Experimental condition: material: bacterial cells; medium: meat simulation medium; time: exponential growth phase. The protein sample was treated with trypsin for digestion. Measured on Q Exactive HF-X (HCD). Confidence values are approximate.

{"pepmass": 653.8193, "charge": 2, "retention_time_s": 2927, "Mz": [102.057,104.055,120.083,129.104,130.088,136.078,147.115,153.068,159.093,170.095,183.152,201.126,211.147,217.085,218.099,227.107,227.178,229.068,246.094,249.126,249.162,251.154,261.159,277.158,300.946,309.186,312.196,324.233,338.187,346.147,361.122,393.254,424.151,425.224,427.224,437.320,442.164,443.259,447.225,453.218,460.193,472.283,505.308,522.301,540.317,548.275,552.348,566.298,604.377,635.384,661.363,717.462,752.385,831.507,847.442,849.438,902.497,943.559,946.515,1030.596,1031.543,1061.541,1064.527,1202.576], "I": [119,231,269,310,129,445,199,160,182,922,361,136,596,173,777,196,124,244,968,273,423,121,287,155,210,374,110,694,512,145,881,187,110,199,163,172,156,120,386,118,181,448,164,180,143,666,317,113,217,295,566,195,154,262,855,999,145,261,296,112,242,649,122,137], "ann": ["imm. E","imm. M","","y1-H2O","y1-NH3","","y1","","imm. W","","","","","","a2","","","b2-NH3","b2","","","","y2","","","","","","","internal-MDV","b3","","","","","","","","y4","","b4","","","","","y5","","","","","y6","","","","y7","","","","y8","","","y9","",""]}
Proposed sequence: NMDVWLTGENK
Chance of being right: 99%
Competing matches: none in contention
Mods: none | Calculated mass: 1305.6023 Da | Share of listed intensity explained: 40% | Bond coverage: 8 of 10 | Measured neutral mass: 1305.624 Da | Order not fixed by the main ion series: N1-M2, G8-E9